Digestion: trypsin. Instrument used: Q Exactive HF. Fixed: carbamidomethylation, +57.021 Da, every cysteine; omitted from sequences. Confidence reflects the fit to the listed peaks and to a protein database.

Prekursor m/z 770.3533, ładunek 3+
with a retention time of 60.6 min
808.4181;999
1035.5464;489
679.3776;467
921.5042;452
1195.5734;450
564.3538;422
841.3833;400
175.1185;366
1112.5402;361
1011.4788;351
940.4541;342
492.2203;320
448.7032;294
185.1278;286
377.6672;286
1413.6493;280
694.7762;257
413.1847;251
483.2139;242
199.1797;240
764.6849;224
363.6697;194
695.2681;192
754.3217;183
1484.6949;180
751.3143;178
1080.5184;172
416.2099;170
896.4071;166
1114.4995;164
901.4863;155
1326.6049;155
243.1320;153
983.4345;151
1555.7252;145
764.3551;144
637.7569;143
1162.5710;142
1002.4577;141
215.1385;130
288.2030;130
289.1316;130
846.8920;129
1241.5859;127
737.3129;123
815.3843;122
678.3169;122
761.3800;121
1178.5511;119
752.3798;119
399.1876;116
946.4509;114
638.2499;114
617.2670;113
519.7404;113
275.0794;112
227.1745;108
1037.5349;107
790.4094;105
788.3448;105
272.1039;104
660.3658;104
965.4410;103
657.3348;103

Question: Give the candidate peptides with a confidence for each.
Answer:
  CKEQAHAASMCNLEDYLLR - 99%

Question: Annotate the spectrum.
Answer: 175.1185 [y1], 199.1797 [internal LL-CO], 215.1385 [internal LE-CO], 227.1745 [internal LL], 243.1320 [internal LE], 272.1039 [b2-NH3], 275.0794 [internal CN], 288.2030 [y2], 289.1316 [b2], 377.6672 [b6^2+], 413.1847 [b7^2+], 448.7032 [b8^2+], 483.2139 [b9-H2O^2+], 492.2203 [b9^2+], 564.3538 [y4], 617.2670 [b5], 637.7569 [b11^2+], 679.3776 [y5], 694.7762 [b12^2+], 737.3129 [b6-NH3], 751.3143 [b13^2+], 754.3217 [b6], 764.3551 [p-H2O^3+], 764.6849 [p-NH3^3+], 790.4094 [y6-H2O], 808.4181 [y6], 846.8920 [y14^2+], 896.4071 [b8], 921.5042 [y7], 946.4509 [y16^2+], 983.4345 [b9], 1002.4577 [y17-NH3^2+], 1035.5464 [y8], 1178.5511 [y9-NH3], 1195.5734 [y9], 1326.6049 [y10], 1413.6493 [y11], 1484.6949 [y12], 1555.7252 [y13]

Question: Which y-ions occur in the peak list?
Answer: y1, y2, y4, y5, y6, y7, y8, y9, y10, y11, y12, y13, y14 and y16.